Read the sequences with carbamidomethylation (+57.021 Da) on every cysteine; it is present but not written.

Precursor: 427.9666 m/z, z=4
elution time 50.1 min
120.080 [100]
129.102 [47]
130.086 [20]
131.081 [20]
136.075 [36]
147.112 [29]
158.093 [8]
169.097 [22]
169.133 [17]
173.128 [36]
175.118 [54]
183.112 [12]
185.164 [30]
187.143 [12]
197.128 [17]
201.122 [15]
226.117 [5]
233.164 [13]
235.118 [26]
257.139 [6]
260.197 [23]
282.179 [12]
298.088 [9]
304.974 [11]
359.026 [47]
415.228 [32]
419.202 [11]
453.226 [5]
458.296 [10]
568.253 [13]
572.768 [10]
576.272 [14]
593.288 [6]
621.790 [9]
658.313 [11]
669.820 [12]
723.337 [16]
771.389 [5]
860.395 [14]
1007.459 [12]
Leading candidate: VLSAPPHFHFGQTN(deam)R
Estimated confidence: very likely
Other possibilities: n/a
Modified residues: deamidation on N14; Calculated mass: 1707.8481 Da; Error: -6.3 ppm; Protein's organism: Mus musculus; Order not fixed by the main ion series: V1-A4, G11-N14
Peaks accounted for:
- y1, 175.12
- y5, 576.27
- y6, 723.34
- y7, 860.40
- y8, 1007.46
- y9^2+, 572.77
- y11^2+, 669.82
- y1-NH3, 158.09
- b3-H2O, 282.18
- a2, 185.16
- immonium F, 120.08

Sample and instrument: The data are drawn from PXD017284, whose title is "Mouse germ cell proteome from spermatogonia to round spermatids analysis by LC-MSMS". This sample is of Mus musculus origin. Conditions of this sample: material: male germ cells; fraction: fraction 4. Enzyme used for proteolysis: trypsin. Setup: Q Exactive HF, HCD.